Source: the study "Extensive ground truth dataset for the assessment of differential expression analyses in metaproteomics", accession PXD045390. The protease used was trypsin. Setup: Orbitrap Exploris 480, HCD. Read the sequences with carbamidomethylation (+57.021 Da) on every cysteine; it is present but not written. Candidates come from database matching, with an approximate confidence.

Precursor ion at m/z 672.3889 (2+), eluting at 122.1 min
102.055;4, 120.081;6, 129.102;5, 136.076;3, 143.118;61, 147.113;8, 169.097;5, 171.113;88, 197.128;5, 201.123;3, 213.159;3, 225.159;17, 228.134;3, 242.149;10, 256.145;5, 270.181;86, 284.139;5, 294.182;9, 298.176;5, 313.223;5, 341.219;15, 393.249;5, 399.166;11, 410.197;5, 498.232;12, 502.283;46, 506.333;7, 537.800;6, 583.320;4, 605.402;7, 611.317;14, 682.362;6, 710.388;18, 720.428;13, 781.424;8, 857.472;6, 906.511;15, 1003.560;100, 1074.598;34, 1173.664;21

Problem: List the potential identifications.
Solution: AVVAPWDVLVFK - high, 99%

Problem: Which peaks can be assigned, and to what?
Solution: immonium F = 120.081, y1-H2O = 129.102, a2 = 143.118, y1 = 147.113, internal AP = 169.097, b2 = 171.113, internal VL = 213.159, internal PW-CO = 256.145, b3 = 270.181, internal PW = 284.139, y2 = 294.182, a4 = 313.223, b4 = 341.219, y3 = 393.249, internal PWD = 399.166, internal PWDV = 498.232, y8++ = 502.283, y4 = 506.333, y9++ = 537.800, y5 = 605.402, internal PWDVL = 611.317, internal PWDVLV = 710.388, y6 = 720.428, y7 = 906.511, y8 = 1003.560, y9 = 1074.598, y10 = 1173.664

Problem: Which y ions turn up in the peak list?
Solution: y1, y2, y3, y4, y5, y6, y7, y8, y9 and y10.

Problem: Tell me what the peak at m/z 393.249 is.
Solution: Identity of m/z 393.249: y3 - the last 3 residues (VFK), charge 1+.

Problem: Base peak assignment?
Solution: Assignment for m/z 1003.560: y8, i.e. the last 8 residues (PWDVLVFK), charge 1+.

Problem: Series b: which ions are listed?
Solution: b2, b3 and b4.